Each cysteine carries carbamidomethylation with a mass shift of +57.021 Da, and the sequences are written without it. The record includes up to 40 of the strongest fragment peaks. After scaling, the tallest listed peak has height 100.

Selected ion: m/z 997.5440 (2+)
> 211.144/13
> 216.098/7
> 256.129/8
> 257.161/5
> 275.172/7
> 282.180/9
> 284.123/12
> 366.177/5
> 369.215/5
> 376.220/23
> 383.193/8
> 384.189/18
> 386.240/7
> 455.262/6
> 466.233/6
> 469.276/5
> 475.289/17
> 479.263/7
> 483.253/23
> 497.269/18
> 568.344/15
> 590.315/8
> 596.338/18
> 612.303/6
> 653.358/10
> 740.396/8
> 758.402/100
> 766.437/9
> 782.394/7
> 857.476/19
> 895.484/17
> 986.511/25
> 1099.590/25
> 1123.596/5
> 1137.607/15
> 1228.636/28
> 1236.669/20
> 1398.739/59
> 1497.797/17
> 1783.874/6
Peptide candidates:
  LPASQVGLEIEVPADVTQK (0.99)
Mods: none | Precursor mass error: +0.1 ppm | Matched intensity: 92% | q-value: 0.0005 | From protein: Trigger factor (tig, B1XL18) | Protein positions: 8-26 | Measured neutral mass: 1993.073 Da | Order not fixed by the main ion series: L1-P2, P13-A14, Q18-K19
Ion assignments:
| m/z | ion |
|---|---|
| 275.17 | y2 +QK |
| 376.22 | y3 +T |
| 475.29 | y4 +V |
| 590.32 | y5 +D |
| 758.40 | y7 +PA |
| 857.48 | y8 +V |
| 986.51 | y9 +E |
| 1099.59 | y10 +I |
| 1228.64 | y11 +E |
| 1398.74 | y13 +GL |
| 1497.80 | y14 +V |
| 211.14 | b2 +LP |
| 282.18 | b3 +A |
| 369.22 | b4 +S |
| 497.27 | b5 +Q |
| 596.34 | b6 +V |
| 653.36 | b7 +G |
| 766.44 | b8 +L |
| 895.48 | b9 +E |
| 1137.61 | b11 +IE |
| 1236.67 | b12 +V |
| 257.16 | y2-H2O |
| 740.40 | y7-H2O |
| 479.26 | b5-H2O |
| 469.28 | a5 |
| 568.34 | a6 |
| 216.10 | SQ internal |
| 256.13 | PAS internal |
| 284.12 | PAD internal |
| 383.19 | VPAD internal |
| 384.19 | PASQ internal |
| 483.25 | PASQV internal |

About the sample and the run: Species in the dataset: Synechococcus sp. and Picosynechococcus sp. PCC 7002. APEX2 proximity labelling was used to map the thylakoid lumen proteome of the cyanobacterium Synechococcus sp. PCC 7002. Biotinylated proteins from cells expressing lumen-targeted PsbU-APEX2 were compared with those from cells expressing cytoplasmic GFP-APEX2 (two independent samples each) by label-free proteomics. Experimental condition: strain: PCC 7002; material: cells; medium: A+ medium, 37 °C, continuous light; treatment: biotin-phenol 2.5 mM 30 min then H2O2 10 mM 1 min (APEX2 labelling); extract: streptavidin enrichment of biotinylated proteins, on-bead trypsin digest. The protein sample was treated with trypsin for digestion. The data come from Q Exactive HF-X. Note that fragments of known charge are reported as if singly charged.